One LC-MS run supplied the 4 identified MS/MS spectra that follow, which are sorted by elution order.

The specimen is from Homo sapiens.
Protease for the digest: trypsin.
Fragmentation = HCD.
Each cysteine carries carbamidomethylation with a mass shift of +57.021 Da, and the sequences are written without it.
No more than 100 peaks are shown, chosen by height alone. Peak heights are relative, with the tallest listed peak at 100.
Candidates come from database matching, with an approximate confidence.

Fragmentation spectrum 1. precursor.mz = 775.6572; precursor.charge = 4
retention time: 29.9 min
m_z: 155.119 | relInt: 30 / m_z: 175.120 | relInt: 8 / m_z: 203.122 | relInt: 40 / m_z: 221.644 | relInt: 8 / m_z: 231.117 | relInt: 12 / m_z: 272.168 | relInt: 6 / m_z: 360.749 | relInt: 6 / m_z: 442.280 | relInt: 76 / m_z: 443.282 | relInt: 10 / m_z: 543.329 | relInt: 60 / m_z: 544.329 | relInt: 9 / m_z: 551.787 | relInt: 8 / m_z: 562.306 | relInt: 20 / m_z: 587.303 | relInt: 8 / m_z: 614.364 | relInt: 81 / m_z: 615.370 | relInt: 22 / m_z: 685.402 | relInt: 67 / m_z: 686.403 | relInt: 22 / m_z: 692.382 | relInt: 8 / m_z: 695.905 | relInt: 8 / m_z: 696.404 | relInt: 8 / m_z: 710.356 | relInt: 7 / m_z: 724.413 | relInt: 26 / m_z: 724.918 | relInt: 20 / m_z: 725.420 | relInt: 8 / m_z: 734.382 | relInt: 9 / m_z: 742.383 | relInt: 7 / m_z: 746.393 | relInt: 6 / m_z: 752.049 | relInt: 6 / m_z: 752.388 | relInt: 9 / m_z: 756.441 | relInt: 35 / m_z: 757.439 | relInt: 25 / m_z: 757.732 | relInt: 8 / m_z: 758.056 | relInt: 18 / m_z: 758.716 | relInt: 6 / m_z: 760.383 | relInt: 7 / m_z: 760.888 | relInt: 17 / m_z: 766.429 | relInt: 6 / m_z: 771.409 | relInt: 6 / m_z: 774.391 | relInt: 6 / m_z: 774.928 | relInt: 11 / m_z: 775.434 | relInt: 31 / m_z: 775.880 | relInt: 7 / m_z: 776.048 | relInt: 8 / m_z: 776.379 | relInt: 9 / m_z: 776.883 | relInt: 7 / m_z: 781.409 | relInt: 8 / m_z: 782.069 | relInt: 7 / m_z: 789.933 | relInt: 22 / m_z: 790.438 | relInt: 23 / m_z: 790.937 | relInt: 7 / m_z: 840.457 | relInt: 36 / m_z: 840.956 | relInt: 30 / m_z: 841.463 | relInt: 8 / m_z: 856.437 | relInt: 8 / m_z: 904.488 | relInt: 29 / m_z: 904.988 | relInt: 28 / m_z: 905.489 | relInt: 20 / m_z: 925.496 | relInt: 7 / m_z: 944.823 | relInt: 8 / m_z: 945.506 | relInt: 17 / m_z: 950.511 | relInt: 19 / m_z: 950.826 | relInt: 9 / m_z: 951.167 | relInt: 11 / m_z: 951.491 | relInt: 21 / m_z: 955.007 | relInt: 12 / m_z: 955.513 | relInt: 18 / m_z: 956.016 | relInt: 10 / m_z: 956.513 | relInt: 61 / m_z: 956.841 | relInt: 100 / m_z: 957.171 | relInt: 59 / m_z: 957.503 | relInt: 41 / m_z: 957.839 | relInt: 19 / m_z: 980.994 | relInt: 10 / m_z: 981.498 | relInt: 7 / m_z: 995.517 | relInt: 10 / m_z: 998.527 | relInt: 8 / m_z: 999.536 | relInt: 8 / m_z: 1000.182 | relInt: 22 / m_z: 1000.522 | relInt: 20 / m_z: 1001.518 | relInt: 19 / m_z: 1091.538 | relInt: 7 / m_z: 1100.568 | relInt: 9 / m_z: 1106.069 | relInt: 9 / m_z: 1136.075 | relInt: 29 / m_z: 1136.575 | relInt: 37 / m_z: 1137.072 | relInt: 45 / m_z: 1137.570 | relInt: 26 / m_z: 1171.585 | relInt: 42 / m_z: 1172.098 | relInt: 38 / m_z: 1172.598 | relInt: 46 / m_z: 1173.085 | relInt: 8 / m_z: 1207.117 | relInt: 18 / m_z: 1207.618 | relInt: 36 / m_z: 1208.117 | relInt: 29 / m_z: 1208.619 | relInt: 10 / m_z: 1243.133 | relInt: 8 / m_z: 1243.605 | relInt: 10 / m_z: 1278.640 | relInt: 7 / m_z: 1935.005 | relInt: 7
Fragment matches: 175.120 is y1, 442.280 is y4, 221.644 is y4²⁺, 543.329 is y5, 272.168 is y5²⁺, 614.364 is y6, 685.402 is y7, 756.441 is y8, 695.905 is y15²⁺, 724.413 is y16²⁺, 789.933 is y17²⁺, 840.457 is y18²⁺, 904.488 is y19²⁺, 955.007 is y20²⁺, 998.527 is y21²⁺, 1106.069 is y23²⁺, 782.069 is b23³⁺, 1243.605 is b25²⁺, 781.409 is y17-NH3²⁺, 771.409 is p-NH3⁴⁺, 443.282 is y4+i, 544.329 is y5+i, 615.370 is y6+i, 686.403 is y7+i, 696.404 is y15²⁺+i, 724.918 is y16²⁺+i, 725.420 is y16²⁺+2i, 757.439 is y8+i, 790.438 is y17²⁺+i, 790.937 is y17²⁺+2i, 840.956 is y18²⁺+i, 841.463 is y18²⁺+2i, 904.988 is y19²⁺+i, 905.489 is y19²⁺+2i, 955.513 is y20²⁺+i, 956.016 is y20²⁺+2i
Proposed sequence: VM[Oxidation]STQRVANTSTQTMGPRPAAAAAAATPAVR 0.90
Precursor error: +9.1 ppm | Share of listed intensity explained: 40% | Bonds covered: 14 of 30 | Measured neutral mass: 3098.600 Da

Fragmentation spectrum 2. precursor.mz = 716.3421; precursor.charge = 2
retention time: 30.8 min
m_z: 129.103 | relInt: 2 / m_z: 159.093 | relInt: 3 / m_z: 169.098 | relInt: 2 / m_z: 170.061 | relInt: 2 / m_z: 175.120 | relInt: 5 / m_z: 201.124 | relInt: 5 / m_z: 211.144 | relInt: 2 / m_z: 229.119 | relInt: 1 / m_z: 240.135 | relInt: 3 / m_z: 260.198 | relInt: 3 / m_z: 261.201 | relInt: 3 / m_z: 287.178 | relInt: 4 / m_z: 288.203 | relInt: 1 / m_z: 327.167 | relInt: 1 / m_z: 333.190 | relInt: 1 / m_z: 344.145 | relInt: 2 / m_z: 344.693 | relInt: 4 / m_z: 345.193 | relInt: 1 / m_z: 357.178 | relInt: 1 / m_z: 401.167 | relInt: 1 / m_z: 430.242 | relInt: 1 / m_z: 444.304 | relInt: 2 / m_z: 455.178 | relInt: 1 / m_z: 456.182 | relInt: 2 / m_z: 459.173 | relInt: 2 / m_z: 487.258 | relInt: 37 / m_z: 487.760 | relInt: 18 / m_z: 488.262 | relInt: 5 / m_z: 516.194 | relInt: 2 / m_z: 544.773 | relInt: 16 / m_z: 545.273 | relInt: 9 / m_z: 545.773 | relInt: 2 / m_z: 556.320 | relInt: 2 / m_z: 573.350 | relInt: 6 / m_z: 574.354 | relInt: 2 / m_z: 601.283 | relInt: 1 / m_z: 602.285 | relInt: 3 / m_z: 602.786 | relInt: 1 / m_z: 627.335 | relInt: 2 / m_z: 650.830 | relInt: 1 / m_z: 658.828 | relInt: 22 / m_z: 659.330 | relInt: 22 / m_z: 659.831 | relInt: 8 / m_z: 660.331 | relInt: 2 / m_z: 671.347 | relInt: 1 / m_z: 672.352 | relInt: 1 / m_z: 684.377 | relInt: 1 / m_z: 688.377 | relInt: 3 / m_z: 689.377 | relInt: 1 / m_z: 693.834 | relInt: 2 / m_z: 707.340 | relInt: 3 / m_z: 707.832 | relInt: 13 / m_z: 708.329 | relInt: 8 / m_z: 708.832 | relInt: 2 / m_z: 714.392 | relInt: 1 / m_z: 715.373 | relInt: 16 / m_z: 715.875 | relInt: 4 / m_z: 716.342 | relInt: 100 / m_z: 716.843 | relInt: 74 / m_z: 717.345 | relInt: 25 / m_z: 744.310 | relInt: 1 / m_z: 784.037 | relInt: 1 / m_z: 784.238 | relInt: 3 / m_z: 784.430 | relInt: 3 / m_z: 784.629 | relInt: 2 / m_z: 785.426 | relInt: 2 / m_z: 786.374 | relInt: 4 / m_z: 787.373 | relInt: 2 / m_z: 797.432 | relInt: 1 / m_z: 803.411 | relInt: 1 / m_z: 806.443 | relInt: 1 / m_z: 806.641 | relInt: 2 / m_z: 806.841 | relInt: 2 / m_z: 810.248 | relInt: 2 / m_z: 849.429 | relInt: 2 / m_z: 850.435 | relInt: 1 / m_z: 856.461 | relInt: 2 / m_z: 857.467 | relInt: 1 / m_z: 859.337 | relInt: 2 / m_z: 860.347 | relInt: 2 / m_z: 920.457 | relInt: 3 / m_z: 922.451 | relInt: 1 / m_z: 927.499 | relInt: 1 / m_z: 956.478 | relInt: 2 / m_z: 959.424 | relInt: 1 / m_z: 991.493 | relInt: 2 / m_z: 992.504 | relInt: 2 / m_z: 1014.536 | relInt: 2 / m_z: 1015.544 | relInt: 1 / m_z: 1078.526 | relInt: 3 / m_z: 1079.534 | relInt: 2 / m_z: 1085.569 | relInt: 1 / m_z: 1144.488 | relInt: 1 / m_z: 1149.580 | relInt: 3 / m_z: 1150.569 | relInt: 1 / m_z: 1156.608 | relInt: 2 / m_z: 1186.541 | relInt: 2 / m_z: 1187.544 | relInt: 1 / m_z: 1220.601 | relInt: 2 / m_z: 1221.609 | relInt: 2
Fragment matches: 175.120 is y1, 288.203 is y2, 444.304 is y3, 573.350 is y4, 688.377 is y5, 803.411 is y6, 487.258 is y8²⁺, 544.773 is y9²⁺, 602.285 is y10²⁺, 658.828 is y11²⁺, 229.119 is b2, 344.145 is b3, 459.173 is b4, 516.194 is b5, 744.310 is b7, 859.337 is b8, 1144.488 is b10, 556.320 is y4-NH3, 671.347 is y5-NH3, 786.374 is y6-NH3, 956.478 is y8-NH3, 1186.541 is y10-NH3, 201.124 is a2, 707.340 is p-H2O²⁺, 707.832 is p-NH3²⁺, 716.342 is p²⁺, 401.167 is int(LDDG), 487.760 is y8²⁺+i, 488.262 is y8²⁺+2i, 545.273 is y9²⁺+i, 545.773 is y9²⁺+2i, 574.354 is y4+i, 602.786 is y10²⁺+i, 659.330 is y11²⁺+i, 659.831 is y11²⁺+2i, 660.331 is y11²⁺+3i, 672.352 is y5-NH3+i, 689.377 is y5+i, 708.329 is p-NH3²⁺+i, 708.832 is p-NH3²⁺+2i, 716.843 is p²⁺+i, 717.345 is p²⁺+2i, 787.373 is y6-NH3+i, 1187.544 is y10-NH3+i
Proposed sequence: N[Deamidated]LDDGIDDERLR 0.99
Precursor error: +4.1 ppm | Share of listed intensity explained: 78% | Bonds covered: 11 of 11 | Measured neutral mass: 1430.670 Da

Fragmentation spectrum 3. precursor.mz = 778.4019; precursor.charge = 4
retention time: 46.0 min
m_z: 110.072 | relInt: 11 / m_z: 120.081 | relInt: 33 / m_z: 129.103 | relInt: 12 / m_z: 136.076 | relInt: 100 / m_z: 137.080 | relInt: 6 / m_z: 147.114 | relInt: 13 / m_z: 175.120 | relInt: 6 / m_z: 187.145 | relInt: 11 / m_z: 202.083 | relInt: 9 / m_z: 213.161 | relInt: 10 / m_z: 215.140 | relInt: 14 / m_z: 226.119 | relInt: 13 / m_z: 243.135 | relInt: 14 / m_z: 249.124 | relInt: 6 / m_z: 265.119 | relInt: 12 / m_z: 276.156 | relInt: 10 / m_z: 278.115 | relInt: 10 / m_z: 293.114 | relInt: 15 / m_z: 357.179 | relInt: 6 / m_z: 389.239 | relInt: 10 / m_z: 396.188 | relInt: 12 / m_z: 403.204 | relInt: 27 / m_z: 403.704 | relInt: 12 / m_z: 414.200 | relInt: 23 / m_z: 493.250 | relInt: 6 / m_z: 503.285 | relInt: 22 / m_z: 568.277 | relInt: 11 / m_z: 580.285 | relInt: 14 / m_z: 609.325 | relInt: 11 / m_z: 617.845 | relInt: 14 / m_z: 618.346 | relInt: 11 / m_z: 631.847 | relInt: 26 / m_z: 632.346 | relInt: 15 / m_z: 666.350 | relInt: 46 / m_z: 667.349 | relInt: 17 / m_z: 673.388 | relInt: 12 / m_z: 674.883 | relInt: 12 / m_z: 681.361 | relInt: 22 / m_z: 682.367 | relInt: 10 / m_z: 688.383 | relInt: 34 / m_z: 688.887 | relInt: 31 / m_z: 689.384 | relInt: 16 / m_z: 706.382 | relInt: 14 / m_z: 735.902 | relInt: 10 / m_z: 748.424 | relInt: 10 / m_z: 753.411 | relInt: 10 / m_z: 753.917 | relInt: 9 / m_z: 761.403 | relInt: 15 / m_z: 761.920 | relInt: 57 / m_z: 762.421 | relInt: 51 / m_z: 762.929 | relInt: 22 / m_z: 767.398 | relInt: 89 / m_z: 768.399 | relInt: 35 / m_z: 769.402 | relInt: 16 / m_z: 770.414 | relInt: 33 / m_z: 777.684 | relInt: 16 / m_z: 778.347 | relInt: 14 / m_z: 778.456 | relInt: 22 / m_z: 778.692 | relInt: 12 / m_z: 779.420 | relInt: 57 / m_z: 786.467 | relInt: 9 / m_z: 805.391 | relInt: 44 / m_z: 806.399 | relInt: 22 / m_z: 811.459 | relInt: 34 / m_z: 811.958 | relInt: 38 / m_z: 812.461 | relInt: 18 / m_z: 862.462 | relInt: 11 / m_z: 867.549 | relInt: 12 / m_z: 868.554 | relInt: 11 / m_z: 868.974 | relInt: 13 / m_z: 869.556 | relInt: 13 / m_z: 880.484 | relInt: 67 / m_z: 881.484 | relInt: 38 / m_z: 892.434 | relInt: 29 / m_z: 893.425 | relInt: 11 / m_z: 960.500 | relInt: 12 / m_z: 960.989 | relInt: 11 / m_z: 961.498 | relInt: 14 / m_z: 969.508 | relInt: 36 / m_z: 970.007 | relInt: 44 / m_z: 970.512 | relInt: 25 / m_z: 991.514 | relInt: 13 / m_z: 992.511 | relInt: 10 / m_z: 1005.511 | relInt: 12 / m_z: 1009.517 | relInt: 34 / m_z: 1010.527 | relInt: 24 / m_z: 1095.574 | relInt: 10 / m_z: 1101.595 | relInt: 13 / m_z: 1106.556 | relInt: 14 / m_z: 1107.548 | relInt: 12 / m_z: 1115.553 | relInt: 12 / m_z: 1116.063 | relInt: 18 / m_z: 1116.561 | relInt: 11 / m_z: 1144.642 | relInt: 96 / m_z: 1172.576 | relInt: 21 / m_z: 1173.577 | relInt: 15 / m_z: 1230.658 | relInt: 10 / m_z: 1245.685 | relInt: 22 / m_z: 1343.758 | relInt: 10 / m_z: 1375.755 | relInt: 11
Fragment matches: 147.114 is y1, 276.156 is y2, 389.239 is y3, 503.285 is y4, 666.350 is y5, 767.398 is y6, 880.484 is y7, 1009.517 is y8, 1172.576 is y9, 215.140 is b2, 568.277 is b5, 681.361 is b6, 631.847 is b11²⁺, 1375.755 is b12, 688.383 is b12²⁺, 761.920 is b13²⁺, 811.459 is b14²⁺, 969.508 is b17²⁺, 1115.553 is b19²⁺, 129.103 is y1-H2O, 862.462 is y7-H2O, 991.514 is y8-H2O, 753.411 is b13-NH3²⁺, 960.500 is b17-H2O²⁺, 960.989 is b17-NH3²⁺, 1106.556 is b19-H2O²⁺, 187.145 is a2, 202.083 is int(NS), 243.135 is int(EL), 265.119 is int(TY), 278.115 is int(YN), 293.114 is int(YE), 357.179 is int(ENI), 110.072 is imm. H, 120.081 is imm. F, 136.076 is imm. Y, 137.080 is imm. Y+i, 632.346 is b11²⁺+i, 667.349 is y5+i, 682.367 is b6+i, 688.887 is b12²⁺+i, 689.384 is b12²⁺+2i, 753.917 is b13-NH3²⁺+i, 762.421 is b13²⁺+i, 762.929 is b13²⁺+2i, 768.399 is y6+i, 769.402 is y6+2i, 811.958 is b14²⁺+i, 812.461 is b14²⁺+2i, 881.484 is y7+i, 961.498 is b17-NH3²⁺+i, 970.007 is b17²⁺+i, 970.512 is b17²⁺+2i, 992.511 is y8-H2O+i, 1010.527 is y8+i, 1116.063 is b19²⁺+i, 1116.561 is b19²⁺+2i, 1173.577 is y9+i
Proposed sequence: LTHTDLKPENILFVNSDYELTYNLEK at M+1 0.90
Share of listed intensity explained: 65% | Bonds covered: 16 of 25 | Measured neutral mass: 3109.578 Da (M+1 peak)

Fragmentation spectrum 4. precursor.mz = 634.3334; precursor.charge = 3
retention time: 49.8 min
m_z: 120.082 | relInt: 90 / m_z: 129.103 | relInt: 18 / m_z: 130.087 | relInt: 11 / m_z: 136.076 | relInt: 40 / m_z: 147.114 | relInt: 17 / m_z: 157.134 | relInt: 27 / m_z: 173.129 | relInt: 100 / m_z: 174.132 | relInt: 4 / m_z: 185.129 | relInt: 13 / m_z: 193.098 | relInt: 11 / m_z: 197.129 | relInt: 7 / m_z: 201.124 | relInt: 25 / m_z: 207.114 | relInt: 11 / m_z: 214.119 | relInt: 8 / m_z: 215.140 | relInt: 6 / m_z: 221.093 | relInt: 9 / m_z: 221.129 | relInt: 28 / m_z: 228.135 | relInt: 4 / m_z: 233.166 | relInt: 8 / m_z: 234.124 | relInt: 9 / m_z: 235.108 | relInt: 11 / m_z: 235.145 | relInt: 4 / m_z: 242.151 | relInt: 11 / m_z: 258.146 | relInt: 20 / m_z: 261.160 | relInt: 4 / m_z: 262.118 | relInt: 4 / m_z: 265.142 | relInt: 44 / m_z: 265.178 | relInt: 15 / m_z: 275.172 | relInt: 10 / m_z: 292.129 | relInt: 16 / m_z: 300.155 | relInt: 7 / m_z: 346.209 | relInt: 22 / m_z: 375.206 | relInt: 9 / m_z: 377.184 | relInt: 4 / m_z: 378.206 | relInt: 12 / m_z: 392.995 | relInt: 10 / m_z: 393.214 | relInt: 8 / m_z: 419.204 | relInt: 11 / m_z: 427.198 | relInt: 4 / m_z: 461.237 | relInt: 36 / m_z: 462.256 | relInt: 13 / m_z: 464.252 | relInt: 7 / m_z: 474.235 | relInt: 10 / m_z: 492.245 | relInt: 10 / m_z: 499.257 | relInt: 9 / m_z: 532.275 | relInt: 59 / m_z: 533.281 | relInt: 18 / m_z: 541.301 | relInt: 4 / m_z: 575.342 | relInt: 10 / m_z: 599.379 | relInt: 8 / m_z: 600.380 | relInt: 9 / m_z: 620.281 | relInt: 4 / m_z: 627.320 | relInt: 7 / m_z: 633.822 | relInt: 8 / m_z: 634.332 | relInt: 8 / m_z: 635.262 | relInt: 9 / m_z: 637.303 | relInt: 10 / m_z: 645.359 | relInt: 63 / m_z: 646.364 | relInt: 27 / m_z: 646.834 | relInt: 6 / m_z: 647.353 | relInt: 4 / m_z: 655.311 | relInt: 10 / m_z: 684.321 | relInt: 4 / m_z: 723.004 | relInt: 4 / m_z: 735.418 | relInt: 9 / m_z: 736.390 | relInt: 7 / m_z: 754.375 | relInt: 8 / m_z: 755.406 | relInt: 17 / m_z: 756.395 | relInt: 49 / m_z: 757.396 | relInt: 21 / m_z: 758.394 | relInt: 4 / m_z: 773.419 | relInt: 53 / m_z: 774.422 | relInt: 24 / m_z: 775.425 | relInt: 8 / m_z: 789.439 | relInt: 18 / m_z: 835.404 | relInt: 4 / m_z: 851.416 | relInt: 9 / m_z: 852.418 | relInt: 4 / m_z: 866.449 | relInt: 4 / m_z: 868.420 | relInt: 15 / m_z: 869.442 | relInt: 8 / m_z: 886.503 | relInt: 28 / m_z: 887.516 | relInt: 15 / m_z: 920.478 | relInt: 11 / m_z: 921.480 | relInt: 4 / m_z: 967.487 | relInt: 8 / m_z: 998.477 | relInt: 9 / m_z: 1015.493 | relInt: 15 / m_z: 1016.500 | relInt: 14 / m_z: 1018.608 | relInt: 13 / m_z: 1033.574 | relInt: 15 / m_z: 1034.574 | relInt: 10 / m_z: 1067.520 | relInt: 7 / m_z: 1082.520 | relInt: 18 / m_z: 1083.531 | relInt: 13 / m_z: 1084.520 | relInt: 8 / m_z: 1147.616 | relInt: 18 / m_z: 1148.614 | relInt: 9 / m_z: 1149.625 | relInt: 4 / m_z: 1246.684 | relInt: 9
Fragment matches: 147.114 is y1, 275.172 is y2, 346.209 is y3, 461.237 is y4, 532.275 is y5, 645.359 is y6, 773.419 is y7, 886.503 is y8, 1033.574 is y9, 1147.616 is y10, 1246.684 is y11, 201.124 is b2, 258.146 is b3, 492.245 is b5, 655.311 is b6, 754.375 is b7, 868.420 is b8, 1015.493 is b9, 129.103 is y1-H2O, 130.087 is y1-NH3, 755.406 is y7-H2O, 756.395 is y7-NH3, 378.206 is y7-H2O²⁺, 474.235 is b5-H2O, 637.303 is b6-H2O, 173.129 is a2, 464.252 is a5, 627.320 is a6, 634.332 is p³⁺, 157.134 is int(LA-CO), 185.129 is int(LA), 193.098 is int(GY-CO), 207.114 is int(YA-CO), 214.119 is int(VN), 221.093 is int(GY), 233.166 is int(FL-CO), 234.124 is int(NF-CO), 235.108 is int(YA), 242.151 is int(LQ), 261.160 is int(FL), 262.118 is int(NF), 292.129 is int(GYA), 300.155 is int(LAD), 375.206 is int(NFL), 377.184 is int(YVN), 120.082 is imm. F, 136.076 is imm. Y, 174.132 is a2+i, 533.281 is y5+i, 646.364 is y6+i, 757.396 is y7-NH3+i, 758.394 is y7-NH3+2i, 774.422 is y7+i, 775.425 is y7+2i, 1016.500 is b9+i, 1034.574 is y9+i, 1148.614 is y10+i, 1149.625 is y10+2i
Proposed sequence: SLGYAYVNFLQLADAQK 0.99
Precursor error: +2.8 ppm | Share of listed intensity explained: 74% | Bonds covered: 14 of 16 | Measured neutral mass: 1899.978 Da